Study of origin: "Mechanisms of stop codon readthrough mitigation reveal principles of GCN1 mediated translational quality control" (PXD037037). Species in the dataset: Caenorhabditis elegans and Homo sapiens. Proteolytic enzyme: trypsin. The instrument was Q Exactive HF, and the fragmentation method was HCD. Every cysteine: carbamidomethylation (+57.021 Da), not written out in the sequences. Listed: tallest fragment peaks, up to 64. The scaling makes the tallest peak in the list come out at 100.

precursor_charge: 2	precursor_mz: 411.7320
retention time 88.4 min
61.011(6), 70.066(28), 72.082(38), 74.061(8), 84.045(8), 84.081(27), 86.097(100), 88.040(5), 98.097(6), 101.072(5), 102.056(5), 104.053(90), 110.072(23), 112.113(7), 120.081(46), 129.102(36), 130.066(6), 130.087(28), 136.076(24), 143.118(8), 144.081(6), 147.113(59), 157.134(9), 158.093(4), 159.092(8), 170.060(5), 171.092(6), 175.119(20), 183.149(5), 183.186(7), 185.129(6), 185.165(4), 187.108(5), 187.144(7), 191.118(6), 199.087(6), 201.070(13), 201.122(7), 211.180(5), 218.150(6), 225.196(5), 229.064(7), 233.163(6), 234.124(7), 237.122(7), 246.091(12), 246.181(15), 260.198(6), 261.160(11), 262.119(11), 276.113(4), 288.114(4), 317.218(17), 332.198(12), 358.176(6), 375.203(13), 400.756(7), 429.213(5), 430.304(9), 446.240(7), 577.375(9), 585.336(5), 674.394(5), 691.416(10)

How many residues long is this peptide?
7 amino acid residues.

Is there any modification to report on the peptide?
No, nothing to report.

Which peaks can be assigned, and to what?
| m/z | ion |
|---|---|
| 147.113 | y1 |
| 246.181 | y2 |
| 317.218 | y3 |
| 430.304 | y4 |
| 577.375 | y5 |
| 691.416 | y6 |
| 246.091 | b2 |
| 129.102 | y1-H2O |
| 130.087 | y1-NH3 |
| 674.394 | y6-NH3 |
| 229.064 | b2-NH3 |
| 157.134 | internal LA-CO |
| 185.129 | internal LA |
| 233.163 | internal FL-CO |
| 234.124 | internal NF-CO |
| 261.160 | internal FL |
| 262.119 | internal NF |
| 332.198 | internal FLA |
| 375.203 | internal NFL |
| 446.240 | internal NFLA |
| 72.082 | V immonium |
| 84.081 | K-NH3 immonium |
| 86.097 | L/I immonium |
| 104.053 | M immonium |
| 120.081 | F immonium |

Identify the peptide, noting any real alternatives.
MNFLAVK (99%)